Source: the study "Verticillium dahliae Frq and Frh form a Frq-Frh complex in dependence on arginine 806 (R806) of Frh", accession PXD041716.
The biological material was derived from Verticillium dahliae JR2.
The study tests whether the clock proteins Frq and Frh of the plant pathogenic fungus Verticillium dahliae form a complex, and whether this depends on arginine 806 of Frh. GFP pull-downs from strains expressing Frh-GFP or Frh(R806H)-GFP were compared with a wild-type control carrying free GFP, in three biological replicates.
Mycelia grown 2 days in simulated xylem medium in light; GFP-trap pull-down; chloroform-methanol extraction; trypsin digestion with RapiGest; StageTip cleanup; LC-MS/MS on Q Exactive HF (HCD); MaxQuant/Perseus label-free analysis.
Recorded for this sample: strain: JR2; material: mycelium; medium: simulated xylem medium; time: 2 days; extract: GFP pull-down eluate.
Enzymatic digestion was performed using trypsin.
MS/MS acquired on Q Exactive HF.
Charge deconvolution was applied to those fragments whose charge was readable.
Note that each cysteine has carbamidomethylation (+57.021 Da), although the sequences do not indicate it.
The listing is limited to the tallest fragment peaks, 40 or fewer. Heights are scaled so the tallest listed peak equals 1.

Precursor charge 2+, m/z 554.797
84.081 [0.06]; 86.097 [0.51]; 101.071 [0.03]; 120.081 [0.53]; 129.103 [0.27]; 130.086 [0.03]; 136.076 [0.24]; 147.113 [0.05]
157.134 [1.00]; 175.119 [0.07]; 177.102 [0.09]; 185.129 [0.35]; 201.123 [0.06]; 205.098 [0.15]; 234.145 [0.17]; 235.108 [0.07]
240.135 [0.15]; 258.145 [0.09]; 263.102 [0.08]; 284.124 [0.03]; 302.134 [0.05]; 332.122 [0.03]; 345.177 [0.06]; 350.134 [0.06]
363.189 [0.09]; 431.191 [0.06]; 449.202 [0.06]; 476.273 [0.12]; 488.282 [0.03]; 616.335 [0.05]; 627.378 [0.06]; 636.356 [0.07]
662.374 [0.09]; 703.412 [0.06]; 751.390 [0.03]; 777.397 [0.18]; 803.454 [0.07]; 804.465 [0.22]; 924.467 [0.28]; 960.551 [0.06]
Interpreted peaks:
m/z 234.145: y2 +KS
m/z 363.189: y3 +E
m/z 476.273: y4 +I
m/z 662.374: y6 +SV
m/z 777.397: y7 +D
m/z 924.467: y8 +F
m/z 185.129: b2 +AL
m/z 345.177: y3-18
m/z 157.134: a2
m/z 235.108: internal-FD-28
m/z 240.135: internal-EK-18
m/z 258.145: internal-EK
m/z 263.102: internal-FD
m/z 284.124: internal-DSV-18
m/z 302.134: internal-DSV
m/z 332.122: internal-FDS-18
m/z 350.134: internal-FDS
m/z 449.202: internal-FDSV
m/z 84.081: K-17 immonium
m/z 86.097: L/I immonium
m/z 120.081: F immonium
Possible identities:
- ALFDSVIEKS	99%
Modifications: none | Calculated mass: 1107.5812 Da | Intensity explained: 70% | Bond coverage: 6 of 9 | Observed mass: 1107.579 Da